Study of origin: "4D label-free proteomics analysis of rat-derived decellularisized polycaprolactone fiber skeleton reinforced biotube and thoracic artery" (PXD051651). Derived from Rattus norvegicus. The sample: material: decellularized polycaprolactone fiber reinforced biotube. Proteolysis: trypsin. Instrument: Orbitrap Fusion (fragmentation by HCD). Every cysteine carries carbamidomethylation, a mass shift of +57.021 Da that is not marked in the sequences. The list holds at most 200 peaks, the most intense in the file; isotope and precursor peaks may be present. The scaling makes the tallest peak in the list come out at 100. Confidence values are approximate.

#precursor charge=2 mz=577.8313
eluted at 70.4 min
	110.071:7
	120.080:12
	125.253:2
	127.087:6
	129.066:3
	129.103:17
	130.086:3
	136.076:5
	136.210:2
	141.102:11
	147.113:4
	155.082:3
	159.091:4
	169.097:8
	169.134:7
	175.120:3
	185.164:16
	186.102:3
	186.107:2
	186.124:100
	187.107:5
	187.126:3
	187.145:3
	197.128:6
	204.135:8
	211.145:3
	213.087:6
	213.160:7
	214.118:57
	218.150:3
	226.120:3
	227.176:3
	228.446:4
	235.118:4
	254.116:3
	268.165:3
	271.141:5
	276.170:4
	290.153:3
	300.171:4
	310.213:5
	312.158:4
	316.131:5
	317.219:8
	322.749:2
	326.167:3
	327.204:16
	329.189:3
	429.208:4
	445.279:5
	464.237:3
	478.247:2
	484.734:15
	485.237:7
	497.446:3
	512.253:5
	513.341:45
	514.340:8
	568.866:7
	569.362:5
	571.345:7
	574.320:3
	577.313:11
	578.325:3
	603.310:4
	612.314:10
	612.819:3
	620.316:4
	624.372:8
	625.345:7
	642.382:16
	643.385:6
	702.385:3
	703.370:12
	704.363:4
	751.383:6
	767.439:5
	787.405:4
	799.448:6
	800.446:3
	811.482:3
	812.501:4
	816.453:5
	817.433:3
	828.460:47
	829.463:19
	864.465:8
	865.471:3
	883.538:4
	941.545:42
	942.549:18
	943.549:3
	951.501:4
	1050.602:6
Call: NVIWEPVLGK
Confidence: 0.99
Modifications: none; Calculated monoisotopic mass: 1153.6495 Da; Backbone bonds with an ion: 7 of 9; Organism: Rattus norvegicus; Termini: one end was not made by the enzyme; Residues whose order the peaks leave open: N1-V2, P6-V7
Fragment ions: 129.10 -> y1-H2O; 130.09 -> y1-NH3; 147.11 -> y1; 159.09 -> W immonium; 169.13 -> internal PV-CO; 185.16 -> internal VI-CO; 186.12 -> a2; 187.11 -> y2-NH3; 187.13 -> a2 isotope; 197.13 -> internal PV; 204.14 -> y2; 213.16 -> internal VI; 214.12 -> b2; 300.17 -> internal IW; 310.21 -> internal PVL; 316.13 -> internal WE; 317.22 -> y3; 327.20 -> b3; 512.25 -> internal WEPV; 513.34 -> y5; 514.34 -> y5 isotope; 624.37 -> y6-H2O; 642.38 -> y6; 643.39 -> y6 isotope; 828.46 -> y7; 829.46 -> y7 isotope; 941.55 -> y8; 942.55 -> y8 isotope; 943.55 -> y8 2nd isotope